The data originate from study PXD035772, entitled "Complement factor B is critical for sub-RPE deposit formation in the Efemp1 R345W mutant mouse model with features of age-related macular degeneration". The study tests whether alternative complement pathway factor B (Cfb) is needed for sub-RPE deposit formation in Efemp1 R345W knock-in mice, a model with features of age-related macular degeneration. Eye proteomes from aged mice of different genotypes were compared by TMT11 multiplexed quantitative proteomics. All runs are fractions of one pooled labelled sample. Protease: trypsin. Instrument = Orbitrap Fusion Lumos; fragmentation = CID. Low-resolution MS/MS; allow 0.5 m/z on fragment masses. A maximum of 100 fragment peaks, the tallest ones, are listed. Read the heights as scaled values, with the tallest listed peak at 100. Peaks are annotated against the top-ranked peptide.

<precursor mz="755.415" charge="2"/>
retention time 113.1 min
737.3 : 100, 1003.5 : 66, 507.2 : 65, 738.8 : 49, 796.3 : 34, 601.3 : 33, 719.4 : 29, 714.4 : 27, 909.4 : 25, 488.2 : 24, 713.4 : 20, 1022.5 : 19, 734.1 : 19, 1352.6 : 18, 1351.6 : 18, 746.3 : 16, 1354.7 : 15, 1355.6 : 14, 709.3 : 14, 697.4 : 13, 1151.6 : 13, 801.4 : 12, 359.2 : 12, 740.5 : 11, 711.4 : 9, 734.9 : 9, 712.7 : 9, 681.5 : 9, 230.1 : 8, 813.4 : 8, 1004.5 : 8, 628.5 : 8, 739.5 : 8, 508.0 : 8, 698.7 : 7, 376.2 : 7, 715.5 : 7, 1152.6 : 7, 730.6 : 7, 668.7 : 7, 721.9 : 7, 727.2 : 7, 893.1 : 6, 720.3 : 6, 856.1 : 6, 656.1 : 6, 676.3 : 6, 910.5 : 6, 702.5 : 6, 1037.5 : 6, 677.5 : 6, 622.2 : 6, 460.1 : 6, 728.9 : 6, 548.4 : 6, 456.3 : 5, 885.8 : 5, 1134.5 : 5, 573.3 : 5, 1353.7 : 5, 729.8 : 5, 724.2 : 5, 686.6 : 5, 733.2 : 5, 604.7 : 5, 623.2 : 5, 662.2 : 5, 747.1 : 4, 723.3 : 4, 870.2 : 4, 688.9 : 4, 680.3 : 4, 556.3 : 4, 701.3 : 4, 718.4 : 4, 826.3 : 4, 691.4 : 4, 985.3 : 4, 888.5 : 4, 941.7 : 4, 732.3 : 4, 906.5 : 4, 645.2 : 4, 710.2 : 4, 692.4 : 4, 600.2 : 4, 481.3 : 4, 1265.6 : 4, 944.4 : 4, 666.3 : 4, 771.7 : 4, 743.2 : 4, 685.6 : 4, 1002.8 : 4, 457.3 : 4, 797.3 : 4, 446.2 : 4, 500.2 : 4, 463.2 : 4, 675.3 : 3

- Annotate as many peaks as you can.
  y1 +K(tmt) 376.2; y2 +M 507.2; y3 +D 622.2; y4 +S 709.3; y5 +S 796.3; y6 +L 909.4; y7 +L 1022.5; y8 +E 1151.6; b1 +(tmt)-E 359.2; b2 +E 488.2; b3 +L 601.3; b4 +L 714.4; b5 +S 801.4; b6 +S 888.5; b7 +D 1003.5; y4-H2O 691.4; a2 460.1; a3 573.3; p-H2O++ 746.3; y4 isotope 710.2; b4 isotope 715.5; y5 isotope 797.3; y6 isotope 910.5; y8 isotope 1152.6

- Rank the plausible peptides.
  (tmt)-EELLSSDMK(tmt) (99%)

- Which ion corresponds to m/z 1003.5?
  m/z 1003.5: b7, the first 7 residues (EELLSSD), charge 1+.

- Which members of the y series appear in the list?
  y1, y2, y3, y4, y5, y6, y7 and y8.